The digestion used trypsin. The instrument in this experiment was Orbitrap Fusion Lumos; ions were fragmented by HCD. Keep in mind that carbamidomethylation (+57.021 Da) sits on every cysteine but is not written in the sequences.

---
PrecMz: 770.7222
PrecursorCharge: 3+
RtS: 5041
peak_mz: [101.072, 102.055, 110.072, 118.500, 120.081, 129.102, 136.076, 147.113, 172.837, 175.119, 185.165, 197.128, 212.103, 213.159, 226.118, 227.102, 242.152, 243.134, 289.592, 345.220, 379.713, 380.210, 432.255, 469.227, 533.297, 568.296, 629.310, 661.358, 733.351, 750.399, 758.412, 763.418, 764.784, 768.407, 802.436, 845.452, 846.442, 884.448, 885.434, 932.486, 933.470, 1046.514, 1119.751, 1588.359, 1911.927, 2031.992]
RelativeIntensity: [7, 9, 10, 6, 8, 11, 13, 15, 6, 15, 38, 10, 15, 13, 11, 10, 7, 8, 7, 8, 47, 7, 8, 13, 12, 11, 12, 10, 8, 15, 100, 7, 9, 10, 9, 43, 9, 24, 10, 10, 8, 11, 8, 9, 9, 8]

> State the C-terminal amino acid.
The residue is arginine (R).

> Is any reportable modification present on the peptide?
No, there is none to report.

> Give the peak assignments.
175.119 [y1 +R], 345.220 [y3 +AV], 432.255 [y4 +S], 533.297 [y5 +T], 661.358 [y6 +Q], 758.412 [y7 +P], 379.713 [y7(2+)], 845.452 [y8 +S], 932.486 [y9 +S], 1046.514 [y10 +N], 629.310 [y12(2+) +PN], 197.128 [b2 +VP], 568.296 [b5 +EIE], 768.407 [b7 +VT], 750.399 [b7-18], 212.103 [internal PN], 226.118 [internal PQ], 227.102 [internal PE], 243.134 [internal EI], 469.227 [internal PEIE], 101.072 [immonium Q], 102.055 [immonium E]

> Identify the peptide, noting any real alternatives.
VPEIEVTVEGPNNSSPQTSAVR 0.99

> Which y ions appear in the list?
y1, y3, y4, y5, y6, y7, y8, y9, y10 and y12.

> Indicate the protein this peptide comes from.
General transcription factor II-I (Gtf2i, Q9ESZ8), residues 681 to 702.

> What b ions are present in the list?
b2, b5 and b7.

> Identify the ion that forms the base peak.
m/z 758.412 is due to y7, that is, the last 7 residues (PQTSAVR), charge 1+.